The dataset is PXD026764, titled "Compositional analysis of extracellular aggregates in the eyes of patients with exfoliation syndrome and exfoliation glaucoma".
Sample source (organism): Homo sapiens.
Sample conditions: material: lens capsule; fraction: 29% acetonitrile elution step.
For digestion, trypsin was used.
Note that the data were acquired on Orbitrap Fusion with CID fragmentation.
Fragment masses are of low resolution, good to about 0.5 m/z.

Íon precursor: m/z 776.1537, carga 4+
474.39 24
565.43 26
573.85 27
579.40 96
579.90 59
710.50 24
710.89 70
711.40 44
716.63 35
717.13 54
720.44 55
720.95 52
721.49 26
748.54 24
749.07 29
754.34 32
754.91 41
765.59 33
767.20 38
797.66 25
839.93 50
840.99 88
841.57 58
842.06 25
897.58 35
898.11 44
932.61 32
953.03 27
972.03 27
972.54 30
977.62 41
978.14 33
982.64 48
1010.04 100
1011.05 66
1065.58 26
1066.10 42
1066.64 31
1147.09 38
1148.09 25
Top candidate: [TMT6plex]-SNC[Carbamidomethyl]K[TMT6plex]PIPANLQLC[Carbamidomethyl]HGIEYQNMR
Confidence in the match: 99%
Formula: C127[13C]8H219N37[15N]2O38S3
Calculated monoisotopic mass: 3100.5774 Da
Share of listed intensity explained: 48%
Neutral mass: 3100.586 Da
Stretches of unproven order: S1-K4, P5-I6, P7-Q11, Y18-N20, M21-R22
Identified fragments:
ion	m/z
b4(2+)	474.39
b3-17 or y9(2+)	573.85
b6(2+)	579.40
y11(2+)	710.50
y5	710.89
b17(3+)	797.66
y6	839.93
b11(2+)	840.99
b12(2+)	898.11
b20(3+)	932.61
y7	953.03
y16(2+)	972.54
b13(2+)	977.62
y8	1010.04
y8 iso1	1011.05
y9	1147.09
y9 iso1	1148.09